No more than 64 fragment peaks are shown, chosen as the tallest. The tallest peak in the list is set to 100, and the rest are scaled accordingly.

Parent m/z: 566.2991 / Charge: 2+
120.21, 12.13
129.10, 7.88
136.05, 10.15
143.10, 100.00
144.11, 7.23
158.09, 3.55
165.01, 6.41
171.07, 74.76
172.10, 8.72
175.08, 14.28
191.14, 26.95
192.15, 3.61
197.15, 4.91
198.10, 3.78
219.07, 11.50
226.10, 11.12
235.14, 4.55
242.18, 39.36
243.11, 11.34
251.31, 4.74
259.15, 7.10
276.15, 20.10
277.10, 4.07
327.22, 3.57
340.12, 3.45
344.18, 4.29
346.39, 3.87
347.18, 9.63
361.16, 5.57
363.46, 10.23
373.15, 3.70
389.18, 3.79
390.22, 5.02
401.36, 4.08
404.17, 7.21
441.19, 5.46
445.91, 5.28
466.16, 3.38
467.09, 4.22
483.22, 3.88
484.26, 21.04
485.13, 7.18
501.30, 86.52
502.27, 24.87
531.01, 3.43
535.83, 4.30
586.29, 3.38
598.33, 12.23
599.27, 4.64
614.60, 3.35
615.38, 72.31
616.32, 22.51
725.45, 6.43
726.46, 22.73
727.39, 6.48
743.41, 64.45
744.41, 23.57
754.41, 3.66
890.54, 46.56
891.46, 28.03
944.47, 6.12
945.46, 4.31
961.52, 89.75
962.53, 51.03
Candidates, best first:
1) AK(ac)M(ox)QNPTKR: 60%
2) (ac)-AKM(ox)QNPTKR: 35%
The site of the modification is ambiguous.
Precursor neutral mass: 1130.584 Da
Peak identities, taking the likeliest candidate:
  158.09 y1-NH3
  175.08 y1
  242.18 b2
  251.31 y4^2
  361.16 a3
  363.46 y6-H2O^2
  389.18 b3
  404.17 y3
  445.91 y7^2
  483.22 y4-H2O
  484.26 y4-NH3
  485.13 y4-NH3 iso1
  501.30 y4
  502.27 y4 iso1
  598.33 y5-NH3
  599.27 y5-NH3 iso1
  615.38 y5
  616.32 y5 iso1
  725.45 y6-H2O
  726.46 y6-NH3
  727.39 y6-NH3 iso1
  743.41 y6
  744.41 y6 iso1
  890.54 y7
  891.46 y7 iso1

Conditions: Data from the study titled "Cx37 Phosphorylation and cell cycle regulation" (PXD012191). The specimen is from Mus musculus. Sample details: strain: iRin37-WT (rat insulinoma cell line); material: cells, immunoprecipitated Cx37 gel band; genotype: doxycycline-inducible wild type Cx37; time: 24 h doxycycline induction; extract: Cx37 immunoprecipitation, in-gel trypsin digest. The experiment used Orbitrap Fusion Lumos as its mass spectrometer. MS2 resolution: low (0.5 m/z tolerance).